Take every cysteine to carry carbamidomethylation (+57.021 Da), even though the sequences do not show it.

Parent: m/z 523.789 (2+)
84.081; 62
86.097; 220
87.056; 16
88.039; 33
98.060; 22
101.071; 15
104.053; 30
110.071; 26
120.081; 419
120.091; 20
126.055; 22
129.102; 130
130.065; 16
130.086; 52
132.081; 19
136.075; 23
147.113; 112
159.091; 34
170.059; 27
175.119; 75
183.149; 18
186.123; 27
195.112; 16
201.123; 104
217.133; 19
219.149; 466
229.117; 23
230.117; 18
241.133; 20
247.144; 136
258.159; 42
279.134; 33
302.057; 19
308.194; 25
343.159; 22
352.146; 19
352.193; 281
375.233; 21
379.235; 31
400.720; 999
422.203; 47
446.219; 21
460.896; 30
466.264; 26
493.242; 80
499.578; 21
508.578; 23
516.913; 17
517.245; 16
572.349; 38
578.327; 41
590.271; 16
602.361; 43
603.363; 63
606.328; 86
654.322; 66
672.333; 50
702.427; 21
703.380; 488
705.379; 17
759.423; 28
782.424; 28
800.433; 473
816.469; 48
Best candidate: VFPPLASGMK
Probability: 99%
Calculated mass: 1045.5630 Da
Matched intensity: 76%
Bond coverage: 6 of 9
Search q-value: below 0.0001
Protein's organism: Bacillus atrophaeus
Neutral mass: 1045.563 Da
Residues whose order the peaks leave open: V1-F2, S7-M9
Fragment matches:
84.081 → immonium K-NH3
86.097 → immonium L/I
104.053 → immonium M
120.081 → immonium F
129.102 → y(1)-H2O
130.086 → y(1)-NH3
147.113 → y(1)
195.112 → internal-PP
219.149 → a(2)
247.144 → b(2)
308.194 → internal-PPL
352.193 → y(7)²⁺
379.235 → internal-PPLA
400.720 → y(8)²⁺
422.203 → y(4)
466.264 → internal-PPLAS
493.242 → y(5)
606.328 → y(6)
703.380 → y(7)
782.424 → y(8)-H2O
800.433 → y(8)

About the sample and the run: Species of origin: Bacillus atrophaeus ATCC 9372. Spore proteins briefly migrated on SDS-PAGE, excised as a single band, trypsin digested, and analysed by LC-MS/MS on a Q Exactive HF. Conditions of this sample: strain: ATCC 9372; material: spores; extract: SDS-PAGE single band, trypsin digest. Digestion of the proteins employed trypsin. Instrument: Q Exactive HF.